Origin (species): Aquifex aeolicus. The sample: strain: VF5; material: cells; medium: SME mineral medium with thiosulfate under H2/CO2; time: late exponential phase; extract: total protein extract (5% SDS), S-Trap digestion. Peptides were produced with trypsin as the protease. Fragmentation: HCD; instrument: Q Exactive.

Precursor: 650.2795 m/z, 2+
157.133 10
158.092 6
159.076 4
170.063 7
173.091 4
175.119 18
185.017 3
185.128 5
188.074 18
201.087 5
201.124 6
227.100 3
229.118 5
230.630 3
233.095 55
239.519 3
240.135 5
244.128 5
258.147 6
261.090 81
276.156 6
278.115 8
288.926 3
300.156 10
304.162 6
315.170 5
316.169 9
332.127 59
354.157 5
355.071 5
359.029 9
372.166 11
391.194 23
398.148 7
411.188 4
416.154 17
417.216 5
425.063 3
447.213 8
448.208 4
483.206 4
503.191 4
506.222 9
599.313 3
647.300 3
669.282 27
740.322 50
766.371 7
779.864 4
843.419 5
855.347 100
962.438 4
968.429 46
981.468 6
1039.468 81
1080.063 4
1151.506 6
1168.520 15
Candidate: MEALDAYDSER
Estimated probability: 99%
Modified residues: none
Calculated monoisotopic mass: 1298.5449 Da
Explained intensity: 74%
Source protein: Beta sliding clamp (dnaN, O67725)
Species: Aquifex aeolicus
Neutral mass: 1298.544 Da
Specificity: one end was not made by the enzyme
Stretches of unproven order: none
Assignments:
157.133  internal-AL-CO
158.092  y1-NH3
173.091  internal-EA-CO
175.119  y1
185.128  internal-AL
201.087  internal-EA
201.124  internal-LD-CO
229.118  internal-LD
233.095  a2
261.090  b2
300.156  internal-ALD
304.162  y2
332.127  b3
391.194  y3
506.222  y4
669.282  y5
740.322  y6
855.347  y7
968.429  y8
1039.468  y9
1168.520  y10